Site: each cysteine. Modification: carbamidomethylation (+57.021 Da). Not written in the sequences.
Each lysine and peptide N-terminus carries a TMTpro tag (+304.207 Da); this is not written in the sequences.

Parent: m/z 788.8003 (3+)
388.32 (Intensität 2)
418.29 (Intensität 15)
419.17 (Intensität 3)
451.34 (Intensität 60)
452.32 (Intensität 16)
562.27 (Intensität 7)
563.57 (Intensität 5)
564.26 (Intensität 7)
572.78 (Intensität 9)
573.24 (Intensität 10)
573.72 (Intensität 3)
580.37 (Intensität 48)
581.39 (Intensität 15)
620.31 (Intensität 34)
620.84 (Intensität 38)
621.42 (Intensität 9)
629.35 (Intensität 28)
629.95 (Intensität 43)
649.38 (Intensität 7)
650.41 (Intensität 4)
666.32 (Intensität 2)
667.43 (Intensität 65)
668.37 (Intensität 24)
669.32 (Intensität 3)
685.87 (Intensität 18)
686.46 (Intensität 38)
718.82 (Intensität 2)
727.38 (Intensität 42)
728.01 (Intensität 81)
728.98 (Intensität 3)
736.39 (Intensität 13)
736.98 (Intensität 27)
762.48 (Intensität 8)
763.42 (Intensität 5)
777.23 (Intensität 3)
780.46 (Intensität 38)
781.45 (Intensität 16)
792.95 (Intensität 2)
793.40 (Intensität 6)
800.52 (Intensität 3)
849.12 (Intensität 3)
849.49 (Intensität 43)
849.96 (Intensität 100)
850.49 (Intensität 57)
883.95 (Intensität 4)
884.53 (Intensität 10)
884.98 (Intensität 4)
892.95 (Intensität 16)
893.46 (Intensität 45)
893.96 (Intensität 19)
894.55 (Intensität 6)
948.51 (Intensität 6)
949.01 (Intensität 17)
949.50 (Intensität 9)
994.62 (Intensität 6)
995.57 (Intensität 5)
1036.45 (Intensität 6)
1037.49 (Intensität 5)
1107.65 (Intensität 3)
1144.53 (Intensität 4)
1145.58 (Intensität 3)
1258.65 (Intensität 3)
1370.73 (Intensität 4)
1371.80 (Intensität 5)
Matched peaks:
y1 +K	451.34
y2 +E	580.37
y3 +S	667.43
y4 +L	780.46
y6 +TI	994.62
y7 +I	1107.65
b1 +I	418.29
b5	800.52
b8 +QDT	1144.53
b8(2+)	573.24
b9(2+) +L	629.35
b10 +I	1370.73
b10(2+)	685.87
b11(2+) +T	736.39
b12(2+) +I	792.95
b13(2+) +L	849.96
b14(2+) +S	892.95
y2-H2O	562.27
y3-H2O	649.38
y4-H2O	762.48
b9-H2O(2+)	620.31
b11-H2O(2+)	727.38
b15-H2O(2+)	948.51
b1 iso1	419.17
y1 iso1	452.32
y2 iso1	581.39
y3 iso1	668.37
y4 iso1	781.45
y6 iso1	995.57
b8 iso1	1145.58
Peptide: IPADVQDTLITILSEK
How sure: 99%
Modifications: only the fixed ones
Molecular formula: C94[13C]14H184N20[15N]4O33
Mass error: -0.8 ppm
Precursor neutral mass: 2363.379 Da

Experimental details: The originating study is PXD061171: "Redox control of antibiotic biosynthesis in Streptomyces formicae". Species sampled: Streptomyces formicae. Conditions of this sample: material: whole-cell biomass; medium: SFM agar; time: 5 days growth. Enzyme: trypsin. The measurements used Orbitrap Eclipse as the mass spectrometer and CID for fragmentation. The fragment scans are low resolution (about ±0.5 m/z).